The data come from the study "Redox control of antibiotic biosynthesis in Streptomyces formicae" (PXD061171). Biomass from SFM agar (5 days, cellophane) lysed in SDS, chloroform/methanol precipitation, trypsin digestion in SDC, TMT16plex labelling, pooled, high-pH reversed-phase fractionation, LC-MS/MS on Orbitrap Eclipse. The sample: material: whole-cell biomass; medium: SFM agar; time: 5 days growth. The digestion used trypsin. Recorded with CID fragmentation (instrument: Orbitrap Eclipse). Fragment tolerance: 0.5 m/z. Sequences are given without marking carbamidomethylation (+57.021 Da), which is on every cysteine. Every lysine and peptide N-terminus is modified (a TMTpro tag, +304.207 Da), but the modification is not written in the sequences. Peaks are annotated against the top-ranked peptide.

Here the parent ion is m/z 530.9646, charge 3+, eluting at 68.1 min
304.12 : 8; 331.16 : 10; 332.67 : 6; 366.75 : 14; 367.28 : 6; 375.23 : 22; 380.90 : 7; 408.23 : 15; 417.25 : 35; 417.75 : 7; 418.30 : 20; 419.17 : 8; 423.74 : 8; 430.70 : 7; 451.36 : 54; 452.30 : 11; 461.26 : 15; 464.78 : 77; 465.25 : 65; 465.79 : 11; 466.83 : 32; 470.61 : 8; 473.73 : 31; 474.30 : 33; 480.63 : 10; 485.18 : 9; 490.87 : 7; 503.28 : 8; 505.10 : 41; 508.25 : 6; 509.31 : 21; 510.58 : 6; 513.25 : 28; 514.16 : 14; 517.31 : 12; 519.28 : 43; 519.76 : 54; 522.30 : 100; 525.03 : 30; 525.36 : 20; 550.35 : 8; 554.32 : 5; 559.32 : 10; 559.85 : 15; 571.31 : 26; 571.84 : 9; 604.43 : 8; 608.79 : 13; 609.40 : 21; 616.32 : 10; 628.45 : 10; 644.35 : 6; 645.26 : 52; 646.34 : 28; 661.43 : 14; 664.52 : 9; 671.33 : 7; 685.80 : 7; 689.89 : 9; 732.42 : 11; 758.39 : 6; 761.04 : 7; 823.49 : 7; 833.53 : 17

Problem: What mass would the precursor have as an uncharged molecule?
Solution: 1589.872 Da; that is (m/z − 1.00728) times 3.

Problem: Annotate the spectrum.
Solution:
mz,ion
464.78,b6-H2O 2+
645.26,y6
474.30,y4
473.73,b6 2+
525.03,p-H2O 3+
646.34,y6 isotope
513.25,y5-H2O
375.23,y3
833.53,b5
661.43,b3
608.79,b9 2+
732.42,b4
559.32,b8 2+
304.12,y2
758.39,y7

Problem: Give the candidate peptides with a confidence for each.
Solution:
- DLQATLNGVAER	0.99

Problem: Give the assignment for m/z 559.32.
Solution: The ion at m/z 559.32 is b8 2+, corresponding to the first 8 residues (DLQATLNG), charge 2+.

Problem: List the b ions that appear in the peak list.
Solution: b3, b4, b5, b6, b8 and b9.

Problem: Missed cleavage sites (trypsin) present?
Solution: Zero.